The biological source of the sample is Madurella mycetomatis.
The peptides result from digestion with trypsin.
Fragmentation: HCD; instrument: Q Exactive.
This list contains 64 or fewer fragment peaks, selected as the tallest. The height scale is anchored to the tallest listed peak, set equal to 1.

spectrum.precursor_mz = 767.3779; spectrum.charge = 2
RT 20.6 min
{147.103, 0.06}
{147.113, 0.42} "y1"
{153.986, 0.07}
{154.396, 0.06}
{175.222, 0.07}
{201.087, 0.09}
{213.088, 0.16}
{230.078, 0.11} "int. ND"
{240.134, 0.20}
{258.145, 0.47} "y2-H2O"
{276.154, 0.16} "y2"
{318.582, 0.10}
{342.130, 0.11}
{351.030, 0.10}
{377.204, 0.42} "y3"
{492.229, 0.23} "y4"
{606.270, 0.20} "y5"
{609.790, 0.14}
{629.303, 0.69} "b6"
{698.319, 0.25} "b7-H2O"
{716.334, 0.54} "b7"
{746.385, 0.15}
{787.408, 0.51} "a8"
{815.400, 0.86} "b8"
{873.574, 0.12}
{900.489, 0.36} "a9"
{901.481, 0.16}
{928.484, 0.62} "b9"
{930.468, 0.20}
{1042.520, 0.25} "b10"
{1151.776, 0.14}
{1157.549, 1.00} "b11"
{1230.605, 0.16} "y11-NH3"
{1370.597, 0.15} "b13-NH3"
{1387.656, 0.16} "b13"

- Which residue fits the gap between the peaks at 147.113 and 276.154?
  Spacing 129.041 -> glutamate (E), residue mass 129.043.

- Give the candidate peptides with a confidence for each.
  TANRADSVLNDTEK [firm]

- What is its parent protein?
  Iron-sulfur cluster biogenesis chaperone, mitochondrial (MMYC01_204400, A0A175WA11), residues 572 to 585.

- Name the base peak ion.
  You are looking at b11 at m/z 1157.549, which corresponds to the first 11 residues (TANRADSVLND), charge 1+.

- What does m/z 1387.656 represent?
  m/z 1387.656: b13, the first 13 residues (TANRADSVLNDTE), charge 1+.

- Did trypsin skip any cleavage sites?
  1 missed, following R4.